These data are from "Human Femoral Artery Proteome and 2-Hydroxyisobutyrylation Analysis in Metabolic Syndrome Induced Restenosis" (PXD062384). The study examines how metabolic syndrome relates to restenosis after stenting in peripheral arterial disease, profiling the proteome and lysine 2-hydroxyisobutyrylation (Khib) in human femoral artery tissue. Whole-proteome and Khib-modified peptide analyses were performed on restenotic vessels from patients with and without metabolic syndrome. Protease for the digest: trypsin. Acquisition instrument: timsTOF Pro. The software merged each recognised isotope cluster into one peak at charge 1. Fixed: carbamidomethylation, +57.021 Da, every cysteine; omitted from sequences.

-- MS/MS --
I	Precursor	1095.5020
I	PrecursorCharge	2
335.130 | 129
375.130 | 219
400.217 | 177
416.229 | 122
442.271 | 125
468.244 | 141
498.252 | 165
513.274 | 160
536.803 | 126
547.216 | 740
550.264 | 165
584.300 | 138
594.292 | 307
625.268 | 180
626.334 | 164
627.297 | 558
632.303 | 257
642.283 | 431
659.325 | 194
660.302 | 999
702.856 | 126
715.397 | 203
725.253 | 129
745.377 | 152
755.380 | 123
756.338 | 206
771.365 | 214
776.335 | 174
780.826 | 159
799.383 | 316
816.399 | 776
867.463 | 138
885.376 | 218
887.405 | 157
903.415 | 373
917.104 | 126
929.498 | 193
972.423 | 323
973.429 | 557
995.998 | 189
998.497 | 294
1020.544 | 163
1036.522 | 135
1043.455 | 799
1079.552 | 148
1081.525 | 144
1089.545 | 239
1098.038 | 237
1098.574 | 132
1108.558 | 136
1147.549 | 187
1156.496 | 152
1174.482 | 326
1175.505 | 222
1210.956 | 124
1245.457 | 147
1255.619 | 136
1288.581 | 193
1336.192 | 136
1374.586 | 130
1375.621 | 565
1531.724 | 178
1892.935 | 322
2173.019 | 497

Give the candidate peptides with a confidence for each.
TMDQALK[Formyl]SLMASEEEYSTK
How sure: 90%

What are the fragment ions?
int(MDQ): 375.130
y4: 498.252
b5: 547.216
y5: 627.297
a6: 632.303
b6-H2O: 642.283
b6: 660.302
y6: 756.338
b7: 816.399
y7: 885.376
b8: 903.415
y8: 972.423
b9-H2O: 998.497
y9: 1043.455
b10: 1147.549
y10-H2O: 1156.496
y10: 1174.482
b12-NH3: 1288.581
y12: 1374.586

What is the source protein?
Isoform 2 of Tropomyosin beta chain (TPM2, P07951-2), residues 199 to 217 (shared; other genes: 1).

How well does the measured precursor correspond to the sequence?
The error is +1.2 ppm relative to the theoretical m/z of 1095.5007.

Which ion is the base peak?
The m/z 660.302 peak is b6, meaning the first 6 residues (TMDQAL), charge 1+.

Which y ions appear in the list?
y4, y5, y6, y7, y8, y9, y10 and y12.